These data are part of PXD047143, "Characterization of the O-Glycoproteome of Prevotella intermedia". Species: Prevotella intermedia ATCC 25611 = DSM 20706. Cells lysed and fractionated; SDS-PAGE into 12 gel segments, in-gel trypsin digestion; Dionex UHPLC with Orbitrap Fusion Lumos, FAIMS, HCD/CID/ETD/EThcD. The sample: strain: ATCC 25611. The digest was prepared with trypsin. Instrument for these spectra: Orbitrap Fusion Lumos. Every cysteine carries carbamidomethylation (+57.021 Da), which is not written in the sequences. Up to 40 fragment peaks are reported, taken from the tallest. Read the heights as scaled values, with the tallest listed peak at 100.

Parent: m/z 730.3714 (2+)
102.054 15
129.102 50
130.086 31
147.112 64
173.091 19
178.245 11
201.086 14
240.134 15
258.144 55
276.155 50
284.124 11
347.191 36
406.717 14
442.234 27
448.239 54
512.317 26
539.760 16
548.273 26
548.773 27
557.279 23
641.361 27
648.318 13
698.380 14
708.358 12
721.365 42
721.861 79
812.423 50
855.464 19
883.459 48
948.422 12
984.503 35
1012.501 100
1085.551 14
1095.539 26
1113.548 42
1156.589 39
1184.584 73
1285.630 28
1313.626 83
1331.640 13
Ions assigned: 147.112: y1 +K; 276.155: y2 +E; 347.191: y3 +A; 448.239: y4 +T; 648.318: y6 +AE; 948.422: y9 +EGN; 512.317: b4; 641.361: b5 +E; 698.380: b6 +G; 812.423: b7 +N; 406.717: b7 2+; 883.459: b8 +A; 442.234: b8 2+; 1012.501: b9 +E; 1113.548: b10 +T; 557.279: b10 2+; 1184.584: b11 +A; 1313.626: b12 +E; 129.102: y1-H2O; 130.086: y1-NH3; 258.144: y2-H2O; 1285.630: y12-H2O; 1095.539: b10-H2O; 548.273: b10-H2O 2+; 855.464: a8; 984.503: a9; 1085.551: a10; 1156.589: a11; 721.365: parent-H2O 2+; 721.861: parent-NH3 2+; 173.091: int. TA; 201.086: int. AE; 102.054: E immonium; 548.773: b10-H2O 2+ 13C
Potential peptides:
  RILEEGNAETAEK | very high, 99%
Modifications: none
Elemental formula: C60H102N18O24
Calculated monoisotopic mass: 1458.7314 Da
Explained intensity: 94%
Bond coverage: 9 of 12
Precursor neutral mass: 1458.728 Da
Residues whose order the peaks leave open: R1-E4